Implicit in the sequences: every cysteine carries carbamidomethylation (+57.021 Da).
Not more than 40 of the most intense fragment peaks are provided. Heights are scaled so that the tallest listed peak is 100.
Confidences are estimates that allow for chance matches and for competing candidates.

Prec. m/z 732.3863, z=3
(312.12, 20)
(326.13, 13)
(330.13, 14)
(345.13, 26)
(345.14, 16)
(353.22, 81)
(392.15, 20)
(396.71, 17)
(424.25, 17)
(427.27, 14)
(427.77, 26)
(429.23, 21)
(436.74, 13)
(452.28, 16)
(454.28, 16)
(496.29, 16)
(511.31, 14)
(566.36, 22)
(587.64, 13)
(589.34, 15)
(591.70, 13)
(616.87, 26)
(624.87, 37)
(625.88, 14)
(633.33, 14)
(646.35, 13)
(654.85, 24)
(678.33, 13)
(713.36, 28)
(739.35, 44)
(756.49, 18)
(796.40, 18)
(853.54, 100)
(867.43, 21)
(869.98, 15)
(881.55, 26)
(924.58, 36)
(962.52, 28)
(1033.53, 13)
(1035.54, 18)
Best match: (+42.01)-ASEQPLAAVTCTAPVNIAVIK, probability 0.90
Modifications: acetylation on the N-terminus | Bonds covered: 5 of 20 | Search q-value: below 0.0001 | Residues whose order the peaks leave open: A1-E3, Q4-A7, A8-T12, V15-K21
Annotation: 756.49 -> y7, 853.54 -> y8, 924.58 -> y9, 330.13 -> b3, 739.35 -> b7, 454.28 -> y9-NH3(2+), 312.12 -> b3-H2O, 345.14 -> int. SEQ, 353.22 -> int. PLAA, 452.28 -> int. PLAAV

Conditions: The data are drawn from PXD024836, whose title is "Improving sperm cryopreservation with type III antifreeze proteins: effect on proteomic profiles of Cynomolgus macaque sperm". Sample conditions: organism: Macaca fascicularis; material: sperm. The proteins were cleaved with trypsin. Instrument = timsTOF Pro.